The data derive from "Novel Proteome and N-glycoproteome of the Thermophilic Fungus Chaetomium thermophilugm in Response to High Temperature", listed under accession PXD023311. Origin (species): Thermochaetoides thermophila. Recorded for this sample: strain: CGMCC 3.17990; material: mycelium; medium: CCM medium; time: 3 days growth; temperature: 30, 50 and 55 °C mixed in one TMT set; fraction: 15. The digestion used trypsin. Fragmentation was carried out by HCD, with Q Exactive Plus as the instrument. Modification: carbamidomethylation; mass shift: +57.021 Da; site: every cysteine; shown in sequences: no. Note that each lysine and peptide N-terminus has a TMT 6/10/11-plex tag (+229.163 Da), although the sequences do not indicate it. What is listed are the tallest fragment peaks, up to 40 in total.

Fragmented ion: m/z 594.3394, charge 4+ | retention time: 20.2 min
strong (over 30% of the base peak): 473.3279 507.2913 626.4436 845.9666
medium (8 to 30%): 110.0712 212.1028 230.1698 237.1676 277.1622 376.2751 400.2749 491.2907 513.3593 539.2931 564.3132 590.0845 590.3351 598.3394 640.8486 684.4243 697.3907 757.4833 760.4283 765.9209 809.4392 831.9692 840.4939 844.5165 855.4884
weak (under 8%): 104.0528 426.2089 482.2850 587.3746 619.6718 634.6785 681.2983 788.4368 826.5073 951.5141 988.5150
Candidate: AVILMSHLGRPN[+0.9840]GNPNPK, good, 95%
Modifications: deamidation on N12; Molecular formula: C99[13C]8H178N28[15N]2O28S; Calculated monoisotopic mass: 2373.3357 Da; Explained intensity: 89%; Bond coverage: 12 of 17; Taxon: Chaetomium thermophilum; Precursor neutral mass: 2373.328 Da; Order taken from the database: A1-V2, G9-N12, G13-N14
Labelled peaks: 376.2751 (y1) | 473.3279 (y2) | 237.1676 (y2^2+) | 587.3746 (y3) | 684.4243 (y4) | 855.4884 (y6) | 640.8486 (y10^2+) | 697.3907 (y11^2+) | 765.9209 (y12^2+) | 809.4392 (y13^2+) | 400.2749 (b2) | 513.3593 (b3) | 626.4436 (b4) | 757.4833 (b5) | 844.5165 (b6) | 491.2907 (b7^2+) | 760.4283 (b12^2+) | 507.2913 (b12^3+) | 845.9666 (b14^2+) | 564.3132 (b14^3+) | 951.5141 (b16^2+) | 634.6785 (b16^3+) | 826.5073 (b6-H2O) | 482.2850 (b7-H2O^2+) | 590.0845 (parent-NH3^4+) | 212.1028 (int NP) | 426.2089 (int GRPN[+0.9840]) | 104.0528 (Imm-M) | 110.0712 (Imm-H) | 230.1698 (intact tag) | 590.3351 (parent-NH3^4+ isotope)